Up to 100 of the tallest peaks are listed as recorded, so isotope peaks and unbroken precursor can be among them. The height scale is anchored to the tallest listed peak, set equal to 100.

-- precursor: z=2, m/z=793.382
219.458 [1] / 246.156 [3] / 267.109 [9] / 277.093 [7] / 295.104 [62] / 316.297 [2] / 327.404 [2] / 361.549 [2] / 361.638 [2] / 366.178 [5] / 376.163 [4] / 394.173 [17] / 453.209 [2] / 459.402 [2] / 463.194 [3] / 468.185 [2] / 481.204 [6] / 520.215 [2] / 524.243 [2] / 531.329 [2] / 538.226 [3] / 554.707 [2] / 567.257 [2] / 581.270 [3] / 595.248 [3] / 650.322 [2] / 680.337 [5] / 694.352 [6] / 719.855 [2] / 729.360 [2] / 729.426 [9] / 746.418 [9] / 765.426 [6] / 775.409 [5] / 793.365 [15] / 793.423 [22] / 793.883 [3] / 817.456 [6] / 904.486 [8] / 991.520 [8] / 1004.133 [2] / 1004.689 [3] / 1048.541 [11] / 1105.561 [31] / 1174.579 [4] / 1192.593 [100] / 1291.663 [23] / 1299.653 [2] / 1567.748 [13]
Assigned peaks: y(2)+ +AR 246.16, y(5)+ +SVV 531.33, y(8)+ +GSA 746.42, y(9)+ +A 817.46, y(10)+ +S 904.49, y(11)+ +S 991.52, y(12)+ +G 1048.54, y(13)+ +G 1105.56, y(14)+ +S 1192.59, y(15)+ +V 1291.66, b(2)+ +[+27.9949]-EH 295.10, b(3)+ +V 394.17, b(4)+ +S 481.20, b(5)+ +G 538.23, b(6)+ +G 595.25, y(14)-H2O+ 1174.58, b(2)-H2O+ 277.09, b(3)-H2O+ 376.16, b(4)-H2O+ 463.19, b(5)-H2O+ 520.22, a(2)+ 267.11, a(3)+ 366.18, a(4)+ 453.21, a(6)+ 567.26
Call: [+27.9949]-EHVSGGSSAGSASVVAR (0.90)
Modified residues: formylation on the N-terminus
Molecular formula: C63H104N22O26
Theoretical neutral mass: 1584.7492 Da
Explained intensity: 74%
Cleavages seen: 10 of 16
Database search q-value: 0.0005
Protein match: Urea amidolyase (DUR1,2, P32528)
Protein's organism: Saccharomyces cerevisiae
Order not fixed by the main ion series: E1-H2, G10-A12, S13-V15, A16-R17

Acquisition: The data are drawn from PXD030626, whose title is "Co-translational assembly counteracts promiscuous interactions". The biological material was derived from Saccharomyces cerevisiae. Experimental condition: material: affinity pull-down eluate. The proteins had been digested by trypsin. Data acquired on Orbitrap Fusion Lumos. Fragment peaks have been charge-reduced to 1+ wherever their charge could be determined.